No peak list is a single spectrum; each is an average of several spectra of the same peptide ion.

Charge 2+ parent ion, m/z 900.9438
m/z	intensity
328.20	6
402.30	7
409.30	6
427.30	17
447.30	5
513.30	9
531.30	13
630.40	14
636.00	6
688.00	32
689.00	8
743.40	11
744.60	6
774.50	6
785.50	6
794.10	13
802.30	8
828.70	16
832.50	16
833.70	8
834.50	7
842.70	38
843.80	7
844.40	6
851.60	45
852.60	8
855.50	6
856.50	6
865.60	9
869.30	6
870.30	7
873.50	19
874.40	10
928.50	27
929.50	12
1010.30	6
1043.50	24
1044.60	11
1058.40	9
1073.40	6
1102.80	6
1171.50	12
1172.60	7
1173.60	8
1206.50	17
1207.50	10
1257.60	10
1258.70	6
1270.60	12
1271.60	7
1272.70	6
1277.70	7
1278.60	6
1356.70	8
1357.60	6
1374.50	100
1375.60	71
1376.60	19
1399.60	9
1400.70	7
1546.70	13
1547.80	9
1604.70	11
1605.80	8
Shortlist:
#1 VPTEPAYDGQIVEFHV | 99%
Modified residues: none | Calculated mass: 1799.8730 Da | Protein: Putative hydrolase C777.06c (SPCC777.06c, O74545) | Stretches of unproven order: T3-E4, G9-Q10, H15-V16
Annotation: y12 = 1374.50, y12 M+1 = 1375.60, y15++ = 851.60, b15++ or y15-H2O++ = 842.70, y12++ = 688.00, y8 = 928.50, y9 = 1043.50, b8 = 873.50, y10 = 1206.50, b4 = 427.30, y5 = 630.40, y4 = 531.30, y14-H2O++ = 794.10, b14 = 1546.70, y8 M+1 = 929.50, b11 = 1171.50, b12 = 1270.60, y9 M+1 = 1044.60, y6 = 743.40, y14 = 1604.70, y10 M+1 = 1207.50, b8 M+1 = 874.40, b10 = 1058.40, b13 = 1399.60, y4-H2O or y9-H2O++ = 513.30, b14 M+1 = 1547.80, y14 M+1 = 1605.80, y12-H2O = 1356.70, y3 = 402.30, b12 M+1 = 1271.60, y11 = 1277.70, b11 M+1 = 1172.60, b13 M+1 = 1400.70, b8-H2O = 855.50, b4-H2O = 409.30, y6 M+1 = 744.60, y11 M+1 = 1278.60

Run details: The origin of the sample is Schizosaccharomyces pombe. Ion dissociation was performed by CID. Fragment masses are of low resolution, good to about 0.5 m/z.